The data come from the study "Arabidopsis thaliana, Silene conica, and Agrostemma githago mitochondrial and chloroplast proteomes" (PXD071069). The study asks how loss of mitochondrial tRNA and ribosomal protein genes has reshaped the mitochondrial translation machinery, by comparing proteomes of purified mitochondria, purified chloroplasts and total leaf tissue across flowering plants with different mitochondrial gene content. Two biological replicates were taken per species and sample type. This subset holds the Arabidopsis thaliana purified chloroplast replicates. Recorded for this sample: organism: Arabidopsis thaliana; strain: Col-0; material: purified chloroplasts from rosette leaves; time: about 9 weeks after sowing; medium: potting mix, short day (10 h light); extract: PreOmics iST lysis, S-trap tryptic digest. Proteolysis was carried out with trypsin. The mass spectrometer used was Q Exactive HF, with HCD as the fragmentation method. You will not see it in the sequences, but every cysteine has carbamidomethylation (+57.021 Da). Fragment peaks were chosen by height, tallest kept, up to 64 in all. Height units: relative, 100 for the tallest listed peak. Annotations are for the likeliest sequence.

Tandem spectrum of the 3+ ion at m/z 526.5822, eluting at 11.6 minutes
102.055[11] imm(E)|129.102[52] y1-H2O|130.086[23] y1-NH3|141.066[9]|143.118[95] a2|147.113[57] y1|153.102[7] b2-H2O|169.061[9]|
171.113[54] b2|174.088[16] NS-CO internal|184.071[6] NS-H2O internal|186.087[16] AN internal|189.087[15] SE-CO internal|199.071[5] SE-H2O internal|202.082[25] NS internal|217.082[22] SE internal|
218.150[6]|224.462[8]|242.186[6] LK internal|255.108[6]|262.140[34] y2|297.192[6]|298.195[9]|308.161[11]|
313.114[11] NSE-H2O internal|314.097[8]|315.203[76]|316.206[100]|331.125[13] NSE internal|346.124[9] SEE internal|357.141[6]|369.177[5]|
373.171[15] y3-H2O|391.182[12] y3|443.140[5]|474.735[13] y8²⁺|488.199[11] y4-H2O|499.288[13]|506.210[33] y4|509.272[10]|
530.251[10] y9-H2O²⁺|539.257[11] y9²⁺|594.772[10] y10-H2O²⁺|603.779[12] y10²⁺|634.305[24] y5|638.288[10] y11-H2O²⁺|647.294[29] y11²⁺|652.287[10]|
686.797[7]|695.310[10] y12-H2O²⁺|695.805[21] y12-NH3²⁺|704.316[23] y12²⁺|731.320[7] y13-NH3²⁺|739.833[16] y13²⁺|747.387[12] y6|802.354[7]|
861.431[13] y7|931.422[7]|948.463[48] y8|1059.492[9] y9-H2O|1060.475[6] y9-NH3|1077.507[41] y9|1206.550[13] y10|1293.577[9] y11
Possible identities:
#1 VANSEESNLKDEDK - 99%
Chemical formula: C63H104N18O29 | Calculated mass: 1576.7217 Da | Precursor mass error: +2.0 ppm | Intensity explained: 74% | Bond coverage: 13 of 13 | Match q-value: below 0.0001 | Precursor neutral mass: 1576.725 Da